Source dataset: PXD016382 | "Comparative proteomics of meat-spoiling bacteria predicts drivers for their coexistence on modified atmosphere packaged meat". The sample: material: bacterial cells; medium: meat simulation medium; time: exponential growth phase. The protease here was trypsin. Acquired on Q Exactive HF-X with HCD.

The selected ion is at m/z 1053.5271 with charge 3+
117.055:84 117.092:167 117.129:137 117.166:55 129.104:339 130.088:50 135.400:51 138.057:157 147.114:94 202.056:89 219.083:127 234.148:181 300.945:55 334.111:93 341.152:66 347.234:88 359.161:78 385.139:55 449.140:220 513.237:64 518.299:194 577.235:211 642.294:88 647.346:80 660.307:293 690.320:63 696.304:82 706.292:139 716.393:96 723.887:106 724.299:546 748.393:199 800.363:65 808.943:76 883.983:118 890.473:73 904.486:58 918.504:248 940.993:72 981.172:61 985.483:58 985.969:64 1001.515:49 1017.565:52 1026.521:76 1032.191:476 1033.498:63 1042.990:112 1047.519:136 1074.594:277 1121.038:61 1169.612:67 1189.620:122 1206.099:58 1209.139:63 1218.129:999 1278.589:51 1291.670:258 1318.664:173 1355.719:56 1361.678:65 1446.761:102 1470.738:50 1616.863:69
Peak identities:
m/z 147.114: y1 +K
m/z 234.148: y2 +S
m/z 347.234: y3 +L
m/z 518.299: y5 +GN
m/z 647.346: y6 +E
m/z 748.393: y7 +T
m/z 918.504: y9 +GI
m/z 1017.565: y10 +V
m/z 1074.594: y11 +G
m/z 1189.620: y12 +D
m/z 1318.664: y13 +E
m/z 1446.761: y14 +K
m/z 723.887: y14^2+
m/z 1616.863: y16 +GL
m/z 808.943: y16^2+
m/z 890.473: y17^2+ +Y
m/z 940.993: y18^2+ +T
m/z 1169.612: y23^2+
m/z 1218.129: y24^2+ +P
m/z 1291.670: y25^2+ +F
m/z 1355.719: y26^2+ +K
m/z 1470.738: y28^2+ +DD
m/z 219.083: b2 +AM[Oxidation]
m/z 334.111: b3 +D
m/z 449.140: b4 +D
m/z 577.235: b5 +K
m/z 1278.589: b12
m/z 690.320: b13^2+ +T
m/z 800.363: b15^2+ +YG
m/z 985.483: b18^2+ +LKE
m/z 1042.990: b19^2+ +D
m/z 1121.038: b21^2+ +GV
m/z 1206.099: b23^2+ +GI
m/z 129.104: y1-H2O
m/z 130.088: y1-NH3
m/z 1209.139: y24-H2O^2+
m/z 385.139: b4-CH4SO
m/z 513.237: b5-CH4SO
m/z 660.307: b6-CH4SO
m/z 706.292: b6-H2O
m/z 1032.191: prec-CH4SO^3+
m/z 1047.519: prec-H2O^3+
m/z 341.152: int. PGGE
m/z 359.161: int. DDK
Putative peptide: AM[Oxidation]DDKFPGGETLTYGLKEDGVGITEGNLSK (99%)
Mods: oxidation on M2
Calculated mass: 3157.5125 Da
Share of listed intensity explained: 75%
Backbone bonds with an ion: 22 of 29
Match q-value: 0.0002
Residues the ladder does not order: A1-M2, G8-L12, G22-I23, G26-N27